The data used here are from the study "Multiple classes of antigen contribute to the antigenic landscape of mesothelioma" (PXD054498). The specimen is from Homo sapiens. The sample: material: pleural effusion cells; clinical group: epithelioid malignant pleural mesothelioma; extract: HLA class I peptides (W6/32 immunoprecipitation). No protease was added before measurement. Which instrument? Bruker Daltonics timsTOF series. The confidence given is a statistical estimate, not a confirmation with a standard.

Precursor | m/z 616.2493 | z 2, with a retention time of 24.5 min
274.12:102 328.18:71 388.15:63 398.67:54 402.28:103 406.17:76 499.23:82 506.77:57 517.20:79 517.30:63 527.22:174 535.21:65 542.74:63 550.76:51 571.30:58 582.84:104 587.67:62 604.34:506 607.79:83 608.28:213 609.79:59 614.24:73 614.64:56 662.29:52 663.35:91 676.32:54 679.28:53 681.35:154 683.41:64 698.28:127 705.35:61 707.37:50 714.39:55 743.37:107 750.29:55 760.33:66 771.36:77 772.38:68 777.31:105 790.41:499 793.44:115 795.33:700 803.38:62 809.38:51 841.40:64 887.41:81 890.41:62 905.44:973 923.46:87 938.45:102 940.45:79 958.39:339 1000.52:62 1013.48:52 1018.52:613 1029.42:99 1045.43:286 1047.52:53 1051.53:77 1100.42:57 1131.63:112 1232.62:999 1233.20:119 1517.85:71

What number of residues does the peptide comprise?
Length: 9 residues.

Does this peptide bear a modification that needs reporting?
No, nothing to report.

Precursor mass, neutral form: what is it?
It comes to 1230.484 Da, via (m/z − 1.00728) × 2.

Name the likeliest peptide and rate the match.
WSYPYEHSY (99%)

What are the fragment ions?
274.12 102 b2
328.18 71 n/a
388.15 63 y3-18
398.67 54 n/a
402.28 103 n/a
406.17 76 y3
499.23 82 n/a
506.77 57 n/a
517.20 79 y4-18
517.30 63 n/a
527.22 174 int(PYEH)
535.21 65 y4
542.74 63 n/a
550.76 51 n/a
571.30 58 n/a
582.84 104 n/a
587.67 62 n/a
604.34 506 n/a
607.79 83 n/a
608.28 213 n/a
609.79 59 n/a
614.24 73 n/a
614.64 56 n/a
662.29 52 n/a
663.35 91 n/a
676.32 54 n/a
679.28 53 b5-18
681.35 154 n/a
683.41 64 n/a
698.28 127 y5
705.35 61 n/a
707.37 50 n/a
714.39 55 n/a
743.37 107 n/a
750.29 55 n/a
760.33 66 n/a
771.36 77 n/a
772.38 68 n/a
777.31 105 y6-18
790.41 499 n/a
793.44 115 n/a
795.33 700 y6
803.38 62 n/a
809.38 51 n/a
841.40 64 n/a
887.41 81 n/a
890.41 62 n/a
905.44 973 n/a
923.46 87 n/a
938.45 102 n/a
940.45 79 n/a
958.39 339 y7
1000.52 62 n/a
1013.48 52 n/a
1018.52 613 n/a
1029.42 99 n/a
1045.43 286 y8
1047.52 53 n/a
1051.53 77 n/a
1100.42 57 n/a
1131.63 112 n/a
1232.62 999 n/a
1233.20 119 n/a
1517.85 71 n/a

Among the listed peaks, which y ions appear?
y3, y4, y5, y6, y7 and y8.

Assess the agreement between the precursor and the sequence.
The m/z should be 616.2564 in theory, so the error is -11.5 ppm.